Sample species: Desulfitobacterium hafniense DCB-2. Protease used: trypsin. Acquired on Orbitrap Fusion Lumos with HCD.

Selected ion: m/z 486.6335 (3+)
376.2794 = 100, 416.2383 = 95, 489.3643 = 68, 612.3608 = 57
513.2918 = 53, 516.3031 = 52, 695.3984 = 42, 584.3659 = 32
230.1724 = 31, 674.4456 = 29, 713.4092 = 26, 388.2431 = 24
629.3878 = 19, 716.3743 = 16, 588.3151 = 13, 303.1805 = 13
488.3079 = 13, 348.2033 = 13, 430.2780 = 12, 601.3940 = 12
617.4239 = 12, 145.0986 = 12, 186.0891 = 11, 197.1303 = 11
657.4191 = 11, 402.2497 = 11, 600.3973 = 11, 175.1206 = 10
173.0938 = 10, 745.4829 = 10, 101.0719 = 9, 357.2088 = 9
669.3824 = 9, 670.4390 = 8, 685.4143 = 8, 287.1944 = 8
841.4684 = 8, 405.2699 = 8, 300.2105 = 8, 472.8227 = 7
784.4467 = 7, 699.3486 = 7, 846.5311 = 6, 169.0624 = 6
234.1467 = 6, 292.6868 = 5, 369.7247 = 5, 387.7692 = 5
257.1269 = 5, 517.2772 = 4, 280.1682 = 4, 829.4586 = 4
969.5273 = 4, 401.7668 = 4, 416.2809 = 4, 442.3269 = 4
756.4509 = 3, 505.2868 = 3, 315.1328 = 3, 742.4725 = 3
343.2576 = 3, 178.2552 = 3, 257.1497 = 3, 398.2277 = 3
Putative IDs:
- [TMT6plex]-GEPVTAGQLK[TMT6plex]	confident
Modifications: a TMT 6/10/11-plex tag on the N-terminus and a TMT 6/10/11-plex tag on K10
Theoretical neutral mass: 1456.8655 Da
Precursor mass error: +9.0 ppm
Intensity explained: 69%
Bond coverage: 9 of 9
Source protein: Formate--tetrahydrofolate ligase 2 (fhs2, Q24ZZ8)
Species: Desulfitobacterium hafniense
Matched peaks:
376.2794 = 100 y1, 416.2383 = 95 b2, 489.3643 = 68 y2, 612.3608 = 57 b4
513.2918 = 53 b3, 516.3031 = 52 n/a, 695.3984 = 42 b5-H2O, 584.3659 = 32 a4
230.1724 = 31 cleaved tag, 674.4456 = 29 y4, 713.4092 = 26 b5, 388.2431 = 24 a2
629.3878 = 19 n/a, 716.3743 = 16 n/a, 588.3151 = 13 n/a, 303.1805 = 13 n/a
488.3079 = 13 n/a, 348.2033 = 13 n/a, 430.2780 = 12 n/a, 601.3940 = 12 n/a
617.4239 = 12 y3, 145.0986 = 12 int. TA-CO, 186.0891 = 11 int. GQ, 197.1303 = 11 int. PV
657.4191 = 11 y4-NH3, 402.2497 = 11 n/a, 600.3973 = 11 y3-NH3, 175.1206 = 10 n/a
173.0938 = 10 int. TA, 745.4829 = 10 y5, 101.0719 = 9 imm(Q), 357.2088 = 9 n/a
669.3824 = 9 n/a, 670.4390 = 8 n/a, 685.4143 = 8 a5, 287.1944 = 8 b1
841.4684 = 8 b7, 405.2699 = 8 n/a, 300.2105 = 8 n/a, 472.8227 = 7 n/a
784.4467 = 7 b6, 699.3486 = 7 n/a, 846.5311 = 6 y6, 169.0624 = 6 n/a
234.1467 = 6 n/a, 292.6868 = 5 n/a, 369.7247 = 5 n/a, 387.7692 = 5 n/a
257.1269 = 5 int. AGQ, 517.2772 = 4 n/a, 280.1682 = 4 n/a, 829.4586 = 4 n/a
969.5273 = 4 b8, 401.7668 = 4 n/a, 416.2809 = 4 n/a, 442.3269 = 4 n/a
756.4509 = 3 a6, 505.2868 = 3 n/a, 315.1328 = 3 n/a, 742.4725 = 3 n/a
343.2576 = 3 n/a, 178.2552 = 3 n/a, 257.1497 = 3 n/a, 398.2277 = 3 b2-H2O